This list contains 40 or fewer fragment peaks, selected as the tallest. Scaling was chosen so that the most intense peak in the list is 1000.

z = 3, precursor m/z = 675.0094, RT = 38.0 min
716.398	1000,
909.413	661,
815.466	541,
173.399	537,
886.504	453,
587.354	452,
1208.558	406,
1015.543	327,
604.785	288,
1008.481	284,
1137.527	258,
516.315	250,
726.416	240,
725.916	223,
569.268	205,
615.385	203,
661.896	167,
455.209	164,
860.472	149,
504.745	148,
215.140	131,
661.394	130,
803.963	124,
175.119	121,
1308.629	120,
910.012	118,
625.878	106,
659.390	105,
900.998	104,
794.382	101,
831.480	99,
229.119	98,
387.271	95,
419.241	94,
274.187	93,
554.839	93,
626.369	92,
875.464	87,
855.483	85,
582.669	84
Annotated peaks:
  175.119 y1
  274.187 y2
  387.271 y3
  516.315 y4
  587.354 y5
  716.398 y6
  815.466 y7
  886.504 y8
  1015.543 y9
  419.241 b3
  794.382 b6
  909.413 b7
  455.209 b7²⁺
  1008.481 b8
  504.745 b8²⁺
  1137.527 b9
  569.268 b9²⁺
  1208.558 b10
  604.785 b10²⁺
  229.119 internal VE
Best candidate: YRVPYDDVEAVEAEIVR
Probability: 99%
Formula: C90H139N23O30
Precursor mass error: +0.3 ppm
From protein: L-lysine--8-amino-7-oxononanoate transaminase (bioK2, A0A0D8FS89)
Position in protein: 166-182
Termini: one end was not made by the enzyme
Order not shown by the fragments: Y1-V3, P4-D6

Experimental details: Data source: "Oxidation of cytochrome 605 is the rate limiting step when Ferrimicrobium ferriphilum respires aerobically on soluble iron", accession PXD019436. Material from Ferrimicrobium acidiphilum DSM 19497 was analysed. Recorded for this sample: run type: fraction series; strain: DSM 19497; material: cells; fraction: basic reverse phase fraction 06. Protease for the digest: trypsin. These are HCD spectra acquired on Orbitrap Fusion.